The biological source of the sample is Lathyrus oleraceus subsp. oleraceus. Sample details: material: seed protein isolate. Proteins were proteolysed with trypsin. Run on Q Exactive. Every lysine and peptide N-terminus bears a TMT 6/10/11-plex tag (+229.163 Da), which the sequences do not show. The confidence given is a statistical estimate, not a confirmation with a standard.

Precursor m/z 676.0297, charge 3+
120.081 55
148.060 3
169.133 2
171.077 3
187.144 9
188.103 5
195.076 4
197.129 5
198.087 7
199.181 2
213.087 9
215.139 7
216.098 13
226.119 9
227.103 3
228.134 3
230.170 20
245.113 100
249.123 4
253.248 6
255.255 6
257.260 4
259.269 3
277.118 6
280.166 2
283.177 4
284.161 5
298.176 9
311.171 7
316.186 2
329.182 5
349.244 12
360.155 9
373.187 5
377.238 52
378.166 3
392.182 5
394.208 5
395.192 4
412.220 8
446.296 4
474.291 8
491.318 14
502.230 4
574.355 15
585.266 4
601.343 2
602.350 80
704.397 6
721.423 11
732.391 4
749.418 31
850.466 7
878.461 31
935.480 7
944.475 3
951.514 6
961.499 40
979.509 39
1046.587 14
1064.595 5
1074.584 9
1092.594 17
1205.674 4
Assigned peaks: y1 = 148.060 | y2 = 245.113 | y3 = 392.182 | b1 = 377.238 | b2 = 474.291 | b3 = 602.350 | b4 = 749.418 | b5 = 878.461 | b6 = 979.509 | b7 = 1092.594 | b8 = 1205.674 | y2-H2O = 227.103 | b4-NH3 = 732.391 | b6-H2O = 961.499 | b7-H2O = 1074.584 | a1 = 349.244 | a2 = 446.296 | a3 = 574.355 | a4 = 721.423 | a5 = 850.466 | a6 = 951.514 | a7 = 1064.595 | int TL-CO = 187.144 | int NT-CO = 188.103 | int TL-H2O = 197.129 | int NT-H2O = 198.087 | int TL = 215.139 | int NT = 216.098 | int PQ = 226.119 | int IN = 228.134 | int TF = 249.123 | int FE = 277.118 | int TLT-H2O = 298.176 | int INT-H2O = 311.171 | int TLT = 316.186 | int INT = 329.182 | int FET-H2O = 360.155 | int PQF = 373.187 | int FET = 378.166 | int PQFE = 502.230 | immonium F = 120.081 | cleaved tag = 230.170
Putative peptide: FPQFETLINTLTFPE (firm)
Modifications: only the fixed ones | Mass error: +0.5 ppm | Intensity explained: 85% | Bonds covered: 11 of 14 | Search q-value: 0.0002 | Measured neutral mass: 2025.067 Da | Stretches of unproven order: N9-T12